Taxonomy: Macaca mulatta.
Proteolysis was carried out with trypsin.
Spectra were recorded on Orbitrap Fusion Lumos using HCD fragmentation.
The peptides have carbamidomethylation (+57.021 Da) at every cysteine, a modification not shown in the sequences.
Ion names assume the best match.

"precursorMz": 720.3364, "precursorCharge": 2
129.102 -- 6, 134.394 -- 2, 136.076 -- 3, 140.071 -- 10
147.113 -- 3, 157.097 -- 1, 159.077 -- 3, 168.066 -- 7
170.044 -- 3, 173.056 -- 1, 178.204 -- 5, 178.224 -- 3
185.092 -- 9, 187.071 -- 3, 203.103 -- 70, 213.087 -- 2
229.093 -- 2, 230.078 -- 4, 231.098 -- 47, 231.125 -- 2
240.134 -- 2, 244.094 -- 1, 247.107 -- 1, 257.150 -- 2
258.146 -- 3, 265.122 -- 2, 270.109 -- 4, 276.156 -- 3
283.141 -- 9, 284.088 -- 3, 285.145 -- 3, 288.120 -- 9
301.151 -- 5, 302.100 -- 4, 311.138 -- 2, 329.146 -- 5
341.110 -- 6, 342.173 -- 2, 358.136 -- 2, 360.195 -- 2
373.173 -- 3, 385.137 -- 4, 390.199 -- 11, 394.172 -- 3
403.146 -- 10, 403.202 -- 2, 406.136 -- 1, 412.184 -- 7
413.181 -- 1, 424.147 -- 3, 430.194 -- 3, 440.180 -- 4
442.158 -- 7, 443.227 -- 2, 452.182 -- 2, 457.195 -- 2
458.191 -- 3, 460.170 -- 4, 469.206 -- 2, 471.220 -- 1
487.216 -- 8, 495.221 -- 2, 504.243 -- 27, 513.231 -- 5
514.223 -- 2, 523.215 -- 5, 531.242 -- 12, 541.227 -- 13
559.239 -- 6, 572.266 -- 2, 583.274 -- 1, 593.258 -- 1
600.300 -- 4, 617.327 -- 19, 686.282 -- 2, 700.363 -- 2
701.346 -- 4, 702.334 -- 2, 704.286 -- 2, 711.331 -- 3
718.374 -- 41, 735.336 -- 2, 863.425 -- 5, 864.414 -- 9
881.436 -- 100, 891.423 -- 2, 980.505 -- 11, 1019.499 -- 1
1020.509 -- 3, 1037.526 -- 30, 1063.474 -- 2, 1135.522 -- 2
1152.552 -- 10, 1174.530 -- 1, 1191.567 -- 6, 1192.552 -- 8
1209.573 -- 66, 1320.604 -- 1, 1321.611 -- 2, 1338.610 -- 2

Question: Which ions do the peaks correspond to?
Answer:
  881.436 y7
  203.103 a2
  1209.573 y11
  231.098 b2
  718.374 y6
  1037.526 y9
  504.243 y4
  617.327 y5
  541.227 b6-H2O
  531.242 a6
  980.505 y8
  390.199 y3
  1152.552 y10
  403.146 b4
  288.120 b3
  864.414 y7-NH3
  1192.552 y11-NH3
  487.216 y4-NH3
  442.158 b5-H2O
  129.102 y1-H2O
  1191.567 y11-H2O
  559.239 b6
  863.425 y7-H2O
  329.146 int GDGV
  385.137 b4-H2O
  230.078 int GDG
  270.109 b3-H2O
  600.300 y5-NH3
  701.346 y6-NH3
  460.170 b5
  302.100 int EGD
  373.173 y3-NH3
  284.088 int EGD-H2O
  147.113 y1
  258.146 y2-H2O
  711.331 prec-H2O²⁺
  187.071 int EG
  136.076 Imm-Y
  276.156 y2
  159.077 int EG-CO
  1020.509 y9-NH3
  213.087 b2-H2O
  704.286 b7-H2O
  358.136 int NNE
  1135.522 y10-NH3
  443.227 int TLNN
  700.363 y6-H2O
  1338.610 y12
  229.093 int NN
  1321.611 y12-H2O M+1
  157.097 int GV
  173.056 int GD
  244.094 int NE
  471.220 int LNNE
  1320.604 y12-H2O

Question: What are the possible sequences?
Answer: TEGDGVYTLNNEK (prob. 0.99)

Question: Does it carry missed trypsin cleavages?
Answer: No missed sites.

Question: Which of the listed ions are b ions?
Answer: b2, b3, b4, b5 and b6.

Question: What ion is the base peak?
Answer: Ion y7 is the peak at m/z 881.436: the last 7 residues (YTLNNEK), charge 1+.